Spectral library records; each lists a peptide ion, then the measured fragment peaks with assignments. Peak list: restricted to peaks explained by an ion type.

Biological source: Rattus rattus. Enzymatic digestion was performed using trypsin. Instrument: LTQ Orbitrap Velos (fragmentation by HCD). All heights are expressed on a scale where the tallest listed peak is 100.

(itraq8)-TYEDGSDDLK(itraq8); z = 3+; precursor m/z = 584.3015
451.3147(100) y1
406.2571(26) b1
564.3986(23) y2
698.3625(23) b3
569.3203(22) b2
813.3892(18) b4
136.0757(18) imm Y
870.4117(12) b5
1187.4979(11) b8
679.4255(11) y3
551.3100(9) b2-H2O
541.3247(8) a2
305.2097(7) whole tag
794.4526(7) y4
318.0934(6) int(SDD)
242.0771(6) int(DGS-H2O)
203.0663(5) int(SD)
102.0551(5) imm E
375.1149(5) int(DGSD)
227.0664(5) int(ED-H2O)
670.3685(4) a3
265.1182(4) int(YE-CO)
293.1134(4) int(YE)
145.0609(4) int(GS)
231.0611(4) int(DD)
1169.4849(4) b8-H2O
408.1407(3) int(YED)
260.0877(3) int(DGS)
282.7031(3) y2^2
1072.4744(3) b7
173.0556(3) int(DG)
185.0560(3) int(SD-H2O)
680.4207(3) y3 13C
957.4414(2) b6
245.0768(2) int(ED)
Match confidence: 99%

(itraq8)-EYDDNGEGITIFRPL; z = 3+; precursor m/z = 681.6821
746.4559(100) y6
907.9464(81) b13^2
434.2521(67) b1
532.3243(62) y4
229.1547(32) y2
712.3426(30) b3
187.1442(29) int(IT-CO)
645.4083(29) y5
827.3705(28) b4
916.5635(27) y8
597.3162(19) b2
1184.4979(19) b8
136.0758(17) imm Y
102.0551(17) imm E
518.3087(17) int(TIFR)
998.4335(16) b6
941.4144(14) b5
215.1391(14) int(IT)
304.1777(12) int(FR)
1127.4775(12) b7
385.2557(11) y3
187.0716(11) int(GE)
254.1491(9) int(GIT-H2O)
272.1598(9) int(GIT)
368.2297(8) y3-NH3
417.2605(7) int(IFR)
305.2076(7) whole tag
859.5404(7) y7
569.3208(6) a2
1167.4731(6) b8-NH3
112.0871(5) imm R-NH3
406.2560(5) a1
197.1286(4) int(IT-H2O)
244.0935(4) int(GEG)
980.4233(4) b6-H2O
231.0618(4) int(DD)
898.5511(4) y8-H2O
Match confidence: 99%

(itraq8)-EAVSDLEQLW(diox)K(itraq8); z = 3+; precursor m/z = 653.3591
806.4168(100) b5
505.2892(93) b2
434.2523(70) b1
451.3152(38) y1
604.3571(36) b3
669.3849(18) y2
102.0551(14) imm E
919.5027(14) b6
101.0710(12) imm Q
576.3634(11) a3
240.0981(11) int(EQ-H2O)
477.2942(9) a2
201.1238(9) int(DL-CO)
782.4689(9) y3
691.3907(9) b4
305.2085(8) whole tag
788.4065(8) b5-H2O
673.3800(7) b4-H2O
243.1345(7) int(LE)
1048.5439(7) b7
406.2573(5) a1
203.0659(5) int(SD)
487.2784(4) b2-H2O
893.4971(4) y4-NH3
258.1083(3) int(EQ)
229.1184(3) int(DL)
225.1232(3) int(LE-H2O)
891.5036(3) a6
Match confidence: 90%